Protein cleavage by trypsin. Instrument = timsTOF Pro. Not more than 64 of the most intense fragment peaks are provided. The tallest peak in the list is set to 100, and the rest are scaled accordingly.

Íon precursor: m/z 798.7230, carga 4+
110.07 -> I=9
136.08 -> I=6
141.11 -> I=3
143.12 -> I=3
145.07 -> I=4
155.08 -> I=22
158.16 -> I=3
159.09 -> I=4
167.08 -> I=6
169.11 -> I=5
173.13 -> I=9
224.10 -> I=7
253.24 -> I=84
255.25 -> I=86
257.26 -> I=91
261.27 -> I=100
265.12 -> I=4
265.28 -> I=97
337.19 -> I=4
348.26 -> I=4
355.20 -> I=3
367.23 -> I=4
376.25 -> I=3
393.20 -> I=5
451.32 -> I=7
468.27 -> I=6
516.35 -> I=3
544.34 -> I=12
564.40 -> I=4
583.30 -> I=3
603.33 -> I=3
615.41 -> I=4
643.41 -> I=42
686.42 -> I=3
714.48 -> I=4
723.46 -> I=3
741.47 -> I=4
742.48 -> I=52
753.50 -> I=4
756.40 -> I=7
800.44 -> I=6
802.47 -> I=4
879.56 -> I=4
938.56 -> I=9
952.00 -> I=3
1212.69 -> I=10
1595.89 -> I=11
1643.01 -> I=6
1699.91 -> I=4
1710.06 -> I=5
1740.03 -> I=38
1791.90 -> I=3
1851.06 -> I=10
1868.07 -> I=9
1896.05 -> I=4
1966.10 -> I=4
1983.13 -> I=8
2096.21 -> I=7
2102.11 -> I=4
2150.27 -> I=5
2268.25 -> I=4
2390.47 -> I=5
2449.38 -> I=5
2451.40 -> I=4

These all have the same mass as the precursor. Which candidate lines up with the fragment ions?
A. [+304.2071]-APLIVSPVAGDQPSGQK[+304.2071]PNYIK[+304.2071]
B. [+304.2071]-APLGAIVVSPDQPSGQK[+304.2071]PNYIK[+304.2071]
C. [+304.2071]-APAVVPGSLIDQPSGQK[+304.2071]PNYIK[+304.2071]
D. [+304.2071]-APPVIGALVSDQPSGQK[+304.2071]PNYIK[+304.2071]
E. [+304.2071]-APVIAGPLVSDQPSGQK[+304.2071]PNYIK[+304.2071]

It is C, [+304.2071]-APAVVPGSLIDQPSGQK[+304.2071]PNYIK[+304.2071]. Looking at matched b and y ions, we get 7 for A, 8 for B, 11 for C, 7 for D and 7 for E.

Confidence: firm, 99%
Ion assignments: immonium Y at 136.08 | a1 at 348.26 | internal PAVV at 367.23 | b1 at 376.25 | y1 at 451.32 | a3 at 516.35 | b3 at 544.34 | y2 at 564.40 | internal PGSLID at 583.30 | a4 at 615.41 | b4 at 643.41 | a5 at 714.48 | y7-NH3(2+) at 741.47 | b5 at 742.48 | internal PSGQK[+304.2071] at 802.47 | y5 at 938.56 | y10 at 1740.03 | y11-NH3 at 1851.06 | y11 at 1868.07 | y12-NH3 at 1966.10 | y12 at 1983.13 | y13 at 2096.21